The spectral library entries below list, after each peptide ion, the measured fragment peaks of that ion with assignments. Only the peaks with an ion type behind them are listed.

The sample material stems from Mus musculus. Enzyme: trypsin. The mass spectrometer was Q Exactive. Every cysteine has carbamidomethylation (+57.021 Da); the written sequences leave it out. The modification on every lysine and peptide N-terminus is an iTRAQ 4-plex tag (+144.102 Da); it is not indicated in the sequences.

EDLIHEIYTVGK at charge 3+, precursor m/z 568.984
102.055=16 "imm(E)"
110.071=91 "imm(H)"
136.076=83 "imm(Y)"
145.109=37 "tag ion"
267.108=11 "int. HE"
291.215=98 "y(1)"
348.236=100 "y(2)"
376.706=97 "b(5)^2+"
389.179=27 "b(2)"
441.228=99 "b(6)^2+"
447.305=60 "y(3)"
474.266=26 "a(3)"
497.770=11 "b(7)^2+"
502.263=76 "b(3)"
548.352=46 "y(4)"
587.353=20 "a(4)"
615.347=90 "b(4)"
711.416=50 "y(5)"
752.404=10 "b(5)"
824.502=14 "y(6)"
How sure: 0.99

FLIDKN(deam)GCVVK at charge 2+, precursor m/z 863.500
120.080=7 "imm(F)"
145.108=47 "tag ion"
264.183=10 "a(1)"
291.214=100 "y(1)"
292.177=21 "b(1)"
390.283=22 "y(2)"
405.260=15 "b(2)"
489.351=5 "y(3)"
503.258=8 "int. DKN(deam)"
518.345=9 "b(3)"
619.327=5 "b(8)^2+"
633.373=13 "b(4)"
706.403=34 "y(5)"
821.435=13 "y(6)"
905.571=5 "b(5)"
1020.597=10 "b(6)"
How sure: 0.99

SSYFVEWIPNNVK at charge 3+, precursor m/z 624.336
102.055=5 "imm(E)"
120.081=15 "imm(F)"
136.076=14 "imm(Y)"
145.108=8 "tag ion"
159.092=90 "imm(W)"
212.103=19 "int. PN"
232.141=4 "b(1)"
291.215=53 "y(1)"
319.173=6 "b(2)"
326.146=23 "int. PNN"
349.701=3 "y(5)-17^2+"
358.215=21 "y(5)^2+"
390.283=20 "y(2)"
425.214=7 "int. PNNV"
454.242=14 "a(3)"
464.224=5 "b(3)-18"
482.237=40 "b(3)"
487.300=5 "y(3)-17"
504.327=25 "y(3)"
618.370=29 "y(4)"
629.303=81 "b(4)"
698.396=12 "y(5)-17"
700.379=8 "a(5)"
715.423=100 "y(5)"
728.374=52 "b(5)"
829.424=8 "a(6)"
857.417=96 "b(6)"
1015.500=4 "a(7)"
1043.497=7 "b(7)"
How sure: 0.99